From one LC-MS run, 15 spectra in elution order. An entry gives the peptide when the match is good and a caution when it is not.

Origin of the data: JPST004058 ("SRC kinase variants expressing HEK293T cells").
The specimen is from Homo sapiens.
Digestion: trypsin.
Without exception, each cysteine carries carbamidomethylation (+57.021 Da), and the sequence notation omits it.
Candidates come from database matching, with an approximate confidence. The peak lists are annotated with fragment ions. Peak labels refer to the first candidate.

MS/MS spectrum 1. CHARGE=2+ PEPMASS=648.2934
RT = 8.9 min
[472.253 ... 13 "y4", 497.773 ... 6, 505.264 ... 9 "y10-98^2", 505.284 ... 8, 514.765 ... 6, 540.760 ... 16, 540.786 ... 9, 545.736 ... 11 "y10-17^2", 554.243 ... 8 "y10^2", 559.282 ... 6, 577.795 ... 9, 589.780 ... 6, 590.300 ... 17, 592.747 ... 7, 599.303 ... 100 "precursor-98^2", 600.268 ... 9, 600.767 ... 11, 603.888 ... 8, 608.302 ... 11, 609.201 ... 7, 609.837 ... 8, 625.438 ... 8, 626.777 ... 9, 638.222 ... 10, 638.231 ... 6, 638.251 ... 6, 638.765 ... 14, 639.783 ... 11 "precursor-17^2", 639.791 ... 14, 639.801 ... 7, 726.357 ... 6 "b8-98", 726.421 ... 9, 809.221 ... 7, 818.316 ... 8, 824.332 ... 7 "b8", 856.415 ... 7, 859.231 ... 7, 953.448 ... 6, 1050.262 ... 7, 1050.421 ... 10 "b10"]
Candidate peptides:
#1 TSPGGRTS[Phospho]PEAR | 50%
#2 TSPGGRT[Phospho]SPEAR | 25%
#3 TS[Phospho]PGGRTSPEAR | 10%

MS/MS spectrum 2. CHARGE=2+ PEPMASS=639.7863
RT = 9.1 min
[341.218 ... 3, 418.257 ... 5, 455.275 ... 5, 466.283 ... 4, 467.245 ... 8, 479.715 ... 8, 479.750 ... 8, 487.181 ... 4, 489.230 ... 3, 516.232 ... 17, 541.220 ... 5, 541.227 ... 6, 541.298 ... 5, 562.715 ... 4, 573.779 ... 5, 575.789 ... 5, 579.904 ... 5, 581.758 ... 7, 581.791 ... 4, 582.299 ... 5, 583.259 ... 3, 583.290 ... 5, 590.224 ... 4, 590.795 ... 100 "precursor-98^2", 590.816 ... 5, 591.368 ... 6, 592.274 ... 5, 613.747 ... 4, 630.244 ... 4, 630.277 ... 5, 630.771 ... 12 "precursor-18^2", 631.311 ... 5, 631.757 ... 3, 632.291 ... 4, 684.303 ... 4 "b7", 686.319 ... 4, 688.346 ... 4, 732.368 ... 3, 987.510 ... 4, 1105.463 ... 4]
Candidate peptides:
#1 HGSSDISS[Phospho]PRR | 50%

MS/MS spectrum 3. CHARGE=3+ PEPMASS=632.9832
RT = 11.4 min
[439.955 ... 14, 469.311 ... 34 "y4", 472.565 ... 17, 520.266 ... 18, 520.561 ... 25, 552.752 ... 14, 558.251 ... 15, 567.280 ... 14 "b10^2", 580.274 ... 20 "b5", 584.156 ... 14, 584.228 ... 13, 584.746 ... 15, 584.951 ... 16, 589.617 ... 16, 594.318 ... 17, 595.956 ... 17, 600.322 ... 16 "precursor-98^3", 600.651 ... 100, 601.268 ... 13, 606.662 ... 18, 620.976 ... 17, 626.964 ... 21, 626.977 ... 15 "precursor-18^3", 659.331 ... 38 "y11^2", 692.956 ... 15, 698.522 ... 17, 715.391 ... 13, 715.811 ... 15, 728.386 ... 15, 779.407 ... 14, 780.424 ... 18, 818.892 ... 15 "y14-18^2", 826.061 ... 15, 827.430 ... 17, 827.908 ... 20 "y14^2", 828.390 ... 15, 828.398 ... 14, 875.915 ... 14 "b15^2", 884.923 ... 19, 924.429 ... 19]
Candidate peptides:
#1 LEEAHQAEKPQS[Phospho]PPKK | 90%
Backbone bonds with an ion: 5 of 15
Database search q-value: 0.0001

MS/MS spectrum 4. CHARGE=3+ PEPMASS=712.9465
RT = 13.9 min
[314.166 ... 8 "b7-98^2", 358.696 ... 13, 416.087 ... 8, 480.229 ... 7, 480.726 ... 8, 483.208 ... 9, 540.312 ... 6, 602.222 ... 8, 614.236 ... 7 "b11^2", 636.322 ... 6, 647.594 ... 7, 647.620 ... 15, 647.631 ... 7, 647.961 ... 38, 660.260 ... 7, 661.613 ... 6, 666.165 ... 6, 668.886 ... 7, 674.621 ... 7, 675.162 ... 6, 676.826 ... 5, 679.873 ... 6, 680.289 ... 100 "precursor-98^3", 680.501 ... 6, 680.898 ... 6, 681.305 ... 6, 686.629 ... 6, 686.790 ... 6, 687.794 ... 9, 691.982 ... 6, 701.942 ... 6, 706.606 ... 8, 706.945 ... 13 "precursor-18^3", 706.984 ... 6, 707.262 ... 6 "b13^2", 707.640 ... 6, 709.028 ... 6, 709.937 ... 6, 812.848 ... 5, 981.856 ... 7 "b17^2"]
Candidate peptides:
#1 AS[Phospho]VRGSSEEDEDART[Phospho]PDR | 15%
#2 AS[Phospho]VRGSS[Phospho]EEDEDARTPDR | 10%
#3 ASVRGS[Phospho]SEEDEDART[Phospho]PDR | 10%
#4 ASVRGS[Phospho]S[Phospho]EEDEDARTPDR | 10%

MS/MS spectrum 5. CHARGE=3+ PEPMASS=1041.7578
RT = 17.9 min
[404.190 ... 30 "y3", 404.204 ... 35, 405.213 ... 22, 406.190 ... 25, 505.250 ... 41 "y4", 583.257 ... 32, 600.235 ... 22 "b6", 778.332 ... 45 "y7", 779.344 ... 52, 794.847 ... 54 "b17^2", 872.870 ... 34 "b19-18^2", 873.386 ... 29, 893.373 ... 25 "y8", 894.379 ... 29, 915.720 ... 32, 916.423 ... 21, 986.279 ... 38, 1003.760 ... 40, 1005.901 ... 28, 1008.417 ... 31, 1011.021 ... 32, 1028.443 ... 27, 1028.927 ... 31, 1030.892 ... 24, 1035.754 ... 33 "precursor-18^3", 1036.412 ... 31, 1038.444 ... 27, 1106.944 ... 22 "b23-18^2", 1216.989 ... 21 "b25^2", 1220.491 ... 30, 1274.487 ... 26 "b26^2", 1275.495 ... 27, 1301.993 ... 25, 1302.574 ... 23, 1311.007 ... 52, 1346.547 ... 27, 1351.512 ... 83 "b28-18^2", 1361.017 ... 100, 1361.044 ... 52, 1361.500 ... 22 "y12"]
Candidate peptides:
#1 HSSNSSSGPVSSSSATQSSSS[Phospho]DVDSDATPCK | 35%
#2 HSSNSSSGPVSSSSATQSSS[Phospho]SDVDSDATPCK | 30%
#3 HSSNSSSGPVSSSSATQSS[Phospho]SSDVDSDATPCK | 10%
#4 HSSNSSSGPVSSSSATQS[Phospho]SSSDVDSDATPCK | 5%

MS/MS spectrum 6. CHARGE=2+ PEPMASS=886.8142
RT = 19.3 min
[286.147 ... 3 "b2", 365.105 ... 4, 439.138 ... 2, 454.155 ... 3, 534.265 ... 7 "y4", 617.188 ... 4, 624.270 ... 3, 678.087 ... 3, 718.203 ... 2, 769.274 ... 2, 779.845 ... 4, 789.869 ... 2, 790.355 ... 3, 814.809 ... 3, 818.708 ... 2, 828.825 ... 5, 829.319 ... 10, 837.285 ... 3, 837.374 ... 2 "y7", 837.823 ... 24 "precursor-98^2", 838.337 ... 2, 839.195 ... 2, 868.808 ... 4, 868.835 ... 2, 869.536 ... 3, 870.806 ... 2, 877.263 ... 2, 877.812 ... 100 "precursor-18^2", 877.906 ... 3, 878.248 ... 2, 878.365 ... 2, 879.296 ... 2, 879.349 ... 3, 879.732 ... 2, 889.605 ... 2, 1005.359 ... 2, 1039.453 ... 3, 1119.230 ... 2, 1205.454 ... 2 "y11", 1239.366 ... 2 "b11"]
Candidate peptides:
#1 ERS[Phospho]DSGGS[Phospho]SSEPFDR | 45%
#2 ERS[Phospho]DS[Phospho]GGSSSEPFDR | 25%
#3 ERSDS[Phospho]GGS[Phospho]SSEPFDR | 5%

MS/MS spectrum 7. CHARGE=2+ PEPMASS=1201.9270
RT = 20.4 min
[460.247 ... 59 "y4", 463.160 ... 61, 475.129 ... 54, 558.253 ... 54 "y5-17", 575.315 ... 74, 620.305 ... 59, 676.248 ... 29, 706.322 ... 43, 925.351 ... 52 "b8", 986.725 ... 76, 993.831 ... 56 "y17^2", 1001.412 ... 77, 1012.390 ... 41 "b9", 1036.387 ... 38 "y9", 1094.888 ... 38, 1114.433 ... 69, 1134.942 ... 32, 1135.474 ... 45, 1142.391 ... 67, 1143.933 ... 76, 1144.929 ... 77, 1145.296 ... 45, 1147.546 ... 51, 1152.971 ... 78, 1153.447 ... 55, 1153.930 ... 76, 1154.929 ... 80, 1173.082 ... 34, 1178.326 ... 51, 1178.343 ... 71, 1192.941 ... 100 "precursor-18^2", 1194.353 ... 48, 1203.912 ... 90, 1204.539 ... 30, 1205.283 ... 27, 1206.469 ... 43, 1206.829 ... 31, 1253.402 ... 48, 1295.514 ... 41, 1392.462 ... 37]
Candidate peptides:
#1 ESSITSCCSTSS[Phospho]CDADDEGVR | 55%
#2 ESSITSCCSTS[Phospho]SCDADDEGVR | 20%
#3 ESSITSCCST[Phospho]SSCDADDEGVR | 10%

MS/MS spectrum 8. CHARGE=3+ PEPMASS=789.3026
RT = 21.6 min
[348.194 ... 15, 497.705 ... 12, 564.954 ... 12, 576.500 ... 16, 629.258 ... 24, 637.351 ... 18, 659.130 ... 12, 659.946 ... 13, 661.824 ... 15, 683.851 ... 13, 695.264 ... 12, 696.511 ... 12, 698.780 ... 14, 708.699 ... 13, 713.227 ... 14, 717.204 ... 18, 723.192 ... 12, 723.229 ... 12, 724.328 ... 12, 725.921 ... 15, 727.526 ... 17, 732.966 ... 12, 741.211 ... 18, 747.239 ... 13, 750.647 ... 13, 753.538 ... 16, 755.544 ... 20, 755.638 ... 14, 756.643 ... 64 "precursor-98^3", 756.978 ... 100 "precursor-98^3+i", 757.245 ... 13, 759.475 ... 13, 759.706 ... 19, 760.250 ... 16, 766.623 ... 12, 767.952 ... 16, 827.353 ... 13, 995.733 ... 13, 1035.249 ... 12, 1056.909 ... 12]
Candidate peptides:
#1 S[Phospho]PMSTNSSVHTGS[Phospho]DVEQDAEK | 20%
#2 S[Phospho]PMSTNSSVHT[Phospho]GSDVEQDAEK | 5%

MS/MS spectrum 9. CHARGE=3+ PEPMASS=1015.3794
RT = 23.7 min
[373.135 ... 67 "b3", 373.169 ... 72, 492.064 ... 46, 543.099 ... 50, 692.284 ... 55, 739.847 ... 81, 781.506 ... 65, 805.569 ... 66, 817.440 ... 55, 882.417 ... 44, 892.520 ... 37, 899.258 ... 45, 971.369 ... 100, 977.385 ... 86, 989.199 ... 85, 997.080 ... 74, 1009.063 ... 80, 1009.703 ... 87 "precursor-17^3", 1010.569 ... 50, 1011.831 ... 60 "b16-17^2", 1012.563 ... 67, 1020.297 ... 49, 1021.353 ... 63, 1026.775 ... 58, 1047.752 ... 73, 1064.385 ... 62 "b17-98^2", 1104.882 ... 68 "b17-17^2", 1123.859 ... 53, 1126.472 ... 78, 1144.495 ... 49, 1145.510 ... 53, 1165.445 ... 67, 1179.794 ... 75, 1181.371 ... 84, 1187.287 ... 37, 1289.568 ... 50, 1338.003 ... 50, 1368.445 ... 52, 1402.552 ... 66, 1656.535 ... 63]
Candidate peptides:
#1 NEETSEES[Phospho]QEDEKQDT[Phospho]WEQQQMR | 25%
#2 NEETS[Phospho]EESQEDEKQDT[Phospho]WEQQQMR | 20%
#3 NEET[Phospho]SEESQEDEKQDT[Phospho]WEQQQMR | 5%

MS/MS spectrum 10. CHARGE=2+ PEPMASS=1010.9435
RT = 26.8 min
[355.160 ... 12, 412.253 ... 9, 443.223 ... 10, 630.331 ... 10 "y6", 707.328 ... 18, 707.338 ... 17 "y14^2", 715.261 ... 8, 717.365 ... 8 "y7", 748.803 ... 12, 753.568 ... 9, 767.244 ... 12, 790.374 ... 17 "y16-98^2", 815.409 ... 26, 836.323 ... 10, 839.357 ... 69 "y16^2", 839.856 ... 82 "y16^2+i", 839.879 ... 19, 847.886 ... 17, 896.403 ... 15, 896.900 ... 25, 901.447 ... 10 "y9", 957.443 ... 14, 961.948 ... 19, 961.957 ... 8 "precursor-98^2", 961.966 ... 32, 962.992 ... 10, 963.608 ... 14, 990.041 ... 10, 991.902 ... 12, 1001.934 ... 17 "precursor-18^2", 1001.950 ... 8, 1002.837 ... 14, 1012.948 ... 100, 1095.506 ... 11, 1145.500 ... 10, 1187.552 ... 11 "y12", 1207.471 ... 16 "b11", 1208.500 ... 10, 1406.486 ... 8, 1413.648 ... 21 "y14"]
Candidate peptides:
#1 TELPS[Phospho]PESAQSPSPSGDVR | 90%
Backbone bonds with an ion: 7 of 18

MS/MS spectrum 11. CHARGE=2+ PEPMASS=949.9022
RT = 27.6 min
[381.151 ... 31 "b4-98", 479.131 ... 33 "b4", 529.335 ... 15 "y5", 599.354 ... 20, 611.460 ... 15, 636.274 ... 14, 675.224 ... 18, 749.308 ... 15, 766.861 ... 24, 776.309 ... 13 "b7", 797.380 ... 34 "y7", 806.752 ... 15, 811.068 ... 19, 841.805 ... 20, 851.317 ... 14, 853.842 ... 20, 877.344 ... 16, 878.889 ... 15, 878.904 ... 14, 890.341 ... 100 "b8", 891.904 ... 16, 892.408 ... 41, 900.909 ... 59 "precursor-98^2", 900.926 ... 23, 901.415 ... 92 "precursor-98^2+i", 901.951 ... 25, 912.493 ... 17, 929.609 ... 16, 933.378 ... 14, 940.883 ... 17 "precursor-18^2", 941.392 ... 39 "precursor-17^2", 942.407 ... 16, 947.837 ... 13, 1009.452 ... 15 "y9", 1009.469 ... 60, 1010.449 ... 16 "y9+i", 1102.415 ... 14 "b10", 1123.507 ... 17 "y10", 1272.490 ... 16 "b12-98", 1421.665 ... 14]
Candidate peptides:
#1 SHSS[Phospho]PSLNPDTS[Phospho]PITAK | 40%
#2 S[Phospho]HSSPSLNPDTS[Phospho]PITAK | 35%
#3 SHS[Phospho]SPSLNPDTS[Phospho]PITAK | 5%

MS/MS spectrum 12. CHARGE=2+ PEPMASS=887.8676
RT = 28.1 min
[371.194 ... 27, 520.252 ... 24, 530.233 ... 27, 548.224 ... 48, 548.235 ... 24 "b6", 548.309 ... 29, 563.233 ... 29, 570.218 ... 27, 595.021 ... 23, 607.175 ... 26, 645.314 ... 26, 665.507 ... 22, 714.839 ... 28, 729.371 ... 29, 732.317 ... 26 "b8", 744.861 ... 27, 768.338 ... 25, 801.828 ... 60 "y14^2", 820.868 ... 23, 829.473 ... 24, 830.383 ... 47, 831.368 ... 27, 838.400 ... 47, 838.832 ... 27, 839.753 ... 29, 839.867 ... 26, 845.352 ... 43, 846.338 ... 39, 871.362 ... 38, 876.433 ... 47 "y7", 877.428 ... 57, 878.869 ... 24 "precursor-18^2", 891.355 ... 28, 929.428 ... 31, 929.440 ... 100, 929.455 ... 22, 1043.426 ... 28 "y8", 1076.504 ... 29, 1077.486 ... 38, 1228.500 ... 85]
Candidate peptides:
#1 ATSSSNPSS[Phospho]PAPDWYK | 85%
Backbone bonds with an ion: 4 of 15
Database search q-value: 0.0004

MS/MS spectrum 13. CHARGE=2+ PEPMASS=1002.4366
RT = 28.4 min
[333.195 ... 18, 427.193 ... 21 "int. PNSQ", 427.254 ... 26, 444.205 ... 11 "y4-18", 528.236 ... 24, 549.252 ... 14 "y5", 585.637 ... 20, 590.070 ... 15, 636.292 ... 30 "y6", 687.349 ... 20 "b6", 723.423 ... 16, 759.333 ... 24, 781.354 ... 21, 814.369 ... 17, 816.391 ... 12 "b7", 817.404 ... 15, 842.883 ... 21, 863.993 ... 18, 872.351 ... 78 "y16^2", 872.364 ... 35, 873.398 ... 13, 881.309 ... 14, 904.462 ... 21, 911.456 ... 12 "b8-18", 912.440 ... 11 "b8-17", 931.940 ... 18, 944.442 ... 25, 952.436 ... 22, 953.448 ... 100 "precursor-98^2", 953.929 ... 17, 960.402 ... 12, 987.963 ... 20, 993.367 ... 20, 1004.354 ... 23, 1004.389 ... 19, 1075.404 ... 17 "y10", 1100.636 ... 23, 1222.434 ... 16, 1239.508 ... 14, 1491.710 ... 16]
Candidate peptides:
#1 FLPNSQELGNTS[Phospho]SSEGEK | 45%
#2 FLPNSQELGNT[Phospho]SSSEGEK | 30%
#3 FLPNSQELGNTSS[Phospho]SEGEK | 10%

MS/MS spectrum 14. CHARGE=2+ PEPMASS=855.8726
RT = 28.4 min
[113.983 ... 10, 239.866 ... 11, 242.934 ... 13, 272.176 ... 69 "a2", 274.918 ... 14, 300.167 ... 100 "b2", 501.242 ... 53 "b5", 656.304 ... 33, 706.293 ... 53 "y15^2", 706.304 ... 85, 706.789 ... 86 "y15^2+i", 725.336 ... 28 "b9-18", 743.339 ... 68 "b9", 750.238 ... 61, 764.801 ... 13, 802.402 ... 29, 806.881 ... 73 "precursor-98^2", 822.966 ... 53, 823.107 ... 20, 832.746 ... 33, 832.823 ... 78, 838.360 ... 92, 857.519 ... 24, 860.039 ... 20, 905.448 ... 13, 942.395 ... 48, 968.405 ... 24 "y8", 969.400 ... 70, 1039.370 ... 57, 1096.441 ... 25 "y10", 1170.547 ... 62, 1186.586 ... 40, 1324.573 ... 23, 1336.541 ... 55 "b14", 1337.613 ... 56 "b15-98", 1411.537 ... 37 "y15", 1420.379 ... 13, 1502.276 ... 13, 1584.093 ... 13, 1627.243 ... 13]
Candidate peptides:
#1 WISGGGGGAS[Phospho]PEEAVEK | 90%
Backbone bonds with an ion: 5 of 16
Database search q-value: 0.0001

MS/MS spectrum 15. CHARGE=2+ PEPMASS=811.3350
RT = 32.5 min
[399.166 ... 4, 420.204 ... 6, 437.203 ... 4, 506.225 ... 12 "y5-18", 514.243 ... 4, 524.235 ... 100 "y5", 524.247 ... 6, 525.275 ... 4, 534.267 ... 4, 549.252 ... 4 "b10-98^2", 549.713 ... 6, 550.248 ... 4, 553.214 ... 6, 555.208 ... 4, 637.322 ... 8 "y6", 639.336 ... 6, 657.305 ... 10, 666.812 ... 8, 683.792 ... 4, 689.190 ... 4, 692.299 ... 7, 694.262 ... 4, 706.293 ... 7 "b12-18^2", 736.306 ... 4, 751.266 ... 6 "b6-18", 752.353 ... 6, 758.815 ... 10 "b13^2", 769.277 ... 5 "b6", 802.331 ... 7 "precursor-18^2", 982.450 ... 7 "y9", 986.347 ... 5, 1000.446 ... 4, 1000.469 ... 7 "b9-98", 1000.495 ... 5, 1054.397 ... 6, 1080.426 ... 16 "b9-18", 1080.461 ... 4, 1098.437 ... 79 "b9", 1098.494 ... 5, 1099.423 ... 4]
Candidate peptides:
#1 KQS[Phospho]ESEDTLPSFSS | 65%
#2 KQSES[Phospho]EDTLPSFSS | 25%